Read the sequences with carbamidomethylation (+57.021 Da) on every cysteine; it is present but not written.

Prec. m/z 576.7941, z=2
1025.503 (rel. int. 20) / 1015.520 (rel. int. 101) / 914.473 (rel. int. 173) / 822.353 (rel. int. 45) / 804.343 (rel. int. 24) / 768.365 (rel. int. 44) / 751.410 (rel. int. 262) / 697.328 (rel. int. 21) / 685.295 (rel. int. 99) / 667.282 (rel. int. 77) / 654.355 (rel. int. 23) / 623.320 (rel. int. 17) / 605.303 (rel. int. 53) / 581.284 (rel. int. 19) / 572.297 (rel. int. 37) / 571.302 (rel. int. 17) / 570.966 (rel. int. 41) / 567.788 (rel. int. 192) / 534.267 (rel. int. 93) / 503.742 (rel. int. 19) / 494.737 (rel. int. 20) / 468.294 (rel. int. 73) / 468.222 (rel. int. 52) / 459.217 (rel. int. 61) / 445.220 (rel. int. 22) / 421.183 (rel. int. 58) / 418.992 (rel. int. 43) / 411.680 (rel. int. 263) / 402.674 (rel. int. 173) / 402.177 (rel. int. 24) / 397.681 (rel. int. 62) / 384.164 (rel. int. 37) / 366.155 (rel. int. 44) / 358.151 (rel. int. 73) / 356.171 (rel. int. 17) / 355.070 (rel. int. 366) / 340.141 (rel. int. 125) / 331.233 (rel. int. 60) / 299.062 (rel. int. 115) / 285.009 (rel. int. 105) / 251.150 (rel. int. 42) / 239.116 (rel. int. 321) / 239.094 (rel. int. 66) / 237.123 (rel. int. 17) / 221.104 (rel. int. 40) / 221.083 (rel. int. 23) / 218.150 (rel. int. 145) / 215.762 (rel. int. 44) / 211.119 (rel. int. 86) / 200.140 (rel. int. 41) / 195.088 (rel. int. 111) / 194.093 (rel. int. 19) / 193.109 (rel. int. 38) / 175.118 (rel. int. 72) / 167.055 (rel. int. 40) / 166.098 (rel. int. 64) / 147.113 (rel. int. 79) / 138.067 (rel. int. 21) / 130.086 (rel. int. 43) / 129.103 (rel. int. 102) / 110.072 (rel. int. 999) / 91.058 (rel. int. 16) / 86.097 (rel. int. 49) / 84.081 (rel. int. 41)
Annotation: 147.113: y1+ | 218.150: y2+ | 331.233: y3+ | 468.294: y4+ | 654.355: y6+ | 751.410: y7+ | 914.473: y8+ | 1015.520: y9+ | 239.116: b2+ | 402.177: b3+ | 685.295: b6+ | 822.353: b7+ | 411.680: b7++ | 468.222: b8++ | 503.742: b9++ | 129.103: y1-H2O+ | 130.086: y1-NH3+ | 200.140: y2-H2O+ | 221.104: b2-H2O+ | 384.164: b3-H2O+ | 667.282: b6-H2O+ | 804.343: b7-H2O+ | 402.674: b7-H2O++ | 459.217: b8-H2O++ | 494.737: b9-H2O++ | 211.119: a2+ | 567.788: p-H2O++ | 251.150: int(HL) | 421.183: int(PGEH) | 534.267: int(PGEHL) | 605.303: int(PGEHLA) | 84.081: immonium K-NH3 | 86.097: immonium L/I | 110.072: immonium H
Suggested sequence: HTYPGEHLAK (confidence 0.99)
PTMs: none
Formula: C52H77N15O15
Precursor mass error: +1.1 ppm
Intensity explained: 70%
Bonds covered: 8 of 9
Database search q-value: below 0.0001
Species: Frankia alni
Measured neutral mass: 1151.574 Da
Order not shown by the fragments: G5-E6

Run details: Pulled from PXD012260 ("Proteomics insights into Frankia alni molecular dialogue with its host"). organism=Frankia alni ACN14a. Enzymatic digestion was performed using trypsin. Spectra from Q Exactive.